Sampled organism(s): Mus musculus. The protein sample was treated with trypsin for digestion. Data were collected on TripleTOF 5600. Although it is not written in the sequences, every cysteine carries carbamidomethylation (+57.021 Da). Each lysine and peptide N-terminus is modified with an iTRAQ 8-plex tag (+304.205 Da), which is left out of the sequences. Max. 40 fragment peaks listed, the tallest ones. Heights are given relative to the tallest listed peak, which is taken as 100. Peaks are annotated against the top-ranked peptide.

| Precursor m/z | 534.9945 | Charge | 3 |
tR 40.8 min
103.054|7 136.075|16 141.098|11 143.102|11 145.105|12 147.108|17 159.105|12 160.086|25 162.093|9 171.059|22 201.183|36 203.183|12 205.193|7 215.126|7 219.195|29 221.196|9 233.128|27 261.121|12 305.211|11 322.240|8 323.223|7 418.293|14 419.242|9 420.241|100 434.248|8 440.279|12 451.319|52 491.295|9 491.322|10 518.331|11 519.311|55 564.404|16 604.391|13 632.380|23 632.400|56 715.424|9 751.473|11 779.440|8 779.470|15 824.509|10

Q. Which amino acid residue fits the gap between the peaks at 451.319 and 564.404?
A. A gap of 113.085 fits leucine or isoleucine (L/I), residue mass 113.084.

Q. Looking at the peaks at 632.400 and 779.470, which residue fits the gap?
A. The peaks are 147.070 apart, matching phenylalanine (F) with residue mass 147.068.

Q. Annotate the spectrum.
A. y1 +K = 451.319 | y2 +I = 564.404 | b1 +D = 420.241 | b2 +V = 519.311 | b3 +L = 632.400 | b4 +F = 779.470 | a3 = 604.391 | a4 = 751.473 | imm(Y) = 136.075 | tag ion = 305.211

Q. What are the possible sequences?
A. DVLFPYIK 0.99